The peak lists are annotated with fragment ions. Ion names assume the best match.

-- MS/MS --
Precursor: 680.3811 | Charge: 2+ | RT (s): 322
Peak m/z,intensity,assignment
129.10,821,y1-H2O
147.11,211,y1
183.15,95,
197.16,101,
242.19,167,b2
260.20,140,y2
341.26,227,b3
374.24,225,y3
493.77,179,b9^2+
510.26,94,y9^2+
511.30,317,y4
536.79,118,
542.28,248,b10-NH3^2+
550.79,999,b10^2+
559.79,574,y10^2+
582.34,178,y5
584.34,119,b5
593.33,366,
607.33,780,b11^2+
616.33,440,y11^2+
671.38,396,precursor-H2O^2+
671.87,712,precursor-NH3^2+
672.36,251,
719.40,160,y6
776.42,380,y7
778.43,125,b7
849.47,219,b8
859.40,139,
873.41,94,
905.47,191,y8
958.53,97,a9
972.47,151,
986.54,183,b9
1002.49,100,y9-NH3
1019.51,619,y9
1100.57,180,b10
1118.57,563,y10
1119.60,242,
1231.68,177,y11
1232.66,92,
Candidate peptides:
  KLVNEGHAHNIK (0.99)
Modifications: none
Matched intensity: 86%
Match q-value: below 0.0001
Species: Acididesulfobacillus acetoxydans
Neutral mass: 1358.748 Da

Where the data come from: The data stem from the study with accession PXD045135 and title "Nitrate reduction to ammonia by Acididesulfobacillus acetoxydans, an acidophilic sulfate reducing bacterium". Sample from Acididesulfobacillus acetoxydans. Recorded for this sample: strain: DSM 29876; material: cells; medium: anoxic basal medium with glycerol and yeast extract; time: mid-exponential phase; treatment: nitrate as electron acceptor (20 mM nitrate). The peptides result from digestion with trypsin. Fragmentation was carried out by HCD, with Orbitrap Exploris 480 as the instrument.